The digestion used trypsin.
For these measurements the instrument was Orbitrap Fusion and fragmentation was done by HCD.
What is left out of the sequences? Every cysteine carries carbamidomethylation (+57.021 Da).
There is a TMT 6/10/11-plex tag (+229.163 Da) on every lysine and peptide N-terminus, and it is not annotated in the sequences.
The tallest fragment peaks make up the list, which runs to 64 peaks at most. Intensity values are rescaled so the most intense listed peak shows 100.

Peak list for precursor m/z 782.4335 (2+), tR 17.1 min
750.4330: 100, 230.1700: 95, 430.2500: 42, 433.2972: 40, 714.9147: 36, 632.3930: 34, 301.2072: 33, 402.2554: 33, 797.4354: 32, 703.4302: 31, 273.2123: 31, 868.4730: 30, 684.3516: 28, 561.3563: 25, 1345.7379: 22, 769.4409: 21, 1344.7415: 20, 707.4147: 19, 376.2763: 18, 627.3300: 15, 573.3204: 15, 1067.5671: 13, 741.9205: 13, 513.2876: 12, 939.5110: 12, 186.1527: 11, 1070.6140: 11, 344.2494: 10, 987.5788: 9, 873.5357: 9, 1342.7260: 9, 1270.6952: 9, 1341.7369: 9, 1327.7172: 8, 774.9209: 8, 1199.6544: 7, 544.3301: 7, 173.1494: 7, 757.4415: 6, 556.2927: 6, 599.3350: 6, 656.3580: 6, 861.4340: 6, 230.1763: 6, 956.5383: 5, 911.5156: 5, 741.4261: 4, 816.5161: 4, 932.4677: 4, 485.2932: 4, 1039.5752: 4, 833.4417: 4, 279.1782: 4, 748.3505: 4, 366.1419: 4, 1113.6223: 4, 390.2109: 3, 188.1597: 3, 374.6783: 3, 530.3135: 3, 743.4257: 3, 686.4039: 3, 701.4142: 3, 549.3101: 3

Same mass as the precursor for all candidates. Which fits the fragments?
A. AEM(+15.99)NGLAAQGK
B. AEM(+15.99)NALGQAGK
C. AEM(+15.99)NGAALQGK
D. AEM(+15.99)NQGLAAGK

A
Ion types: b and y; matched: 13 for A, 8 for B, 9 for C and 6 for D.

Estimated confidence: firm, 99%
Peak annotations:
whole tag	230.1700
a1	273.2123
b1	301.2072
y1	376.2763
a2	402.2554
b2	430.2500
y2	433.2972
b3-CH4SO	513.2876
y3-NH3	544.3301
y3	561.3563
b4-CH4SO	627.3300
y4	632.3930
b5-CH4SO	684.3516
y5-NH3	686.4039
y5	703.4302
b5	748.3505
parent-CH4SO(2+)	750.4330
b6-CH4SO	797.4354
y6	816.5161
a6	833.4417
b6	861.4340
b7-CH4SO	868.4730
y7	873.5357
b7	932.4677
b8-CH4SO	939.5110
y8	987.5788
b9-CH4SO	1067.5671
y9-CH4SO	1070.6140
y10-CH4SO	1199.6544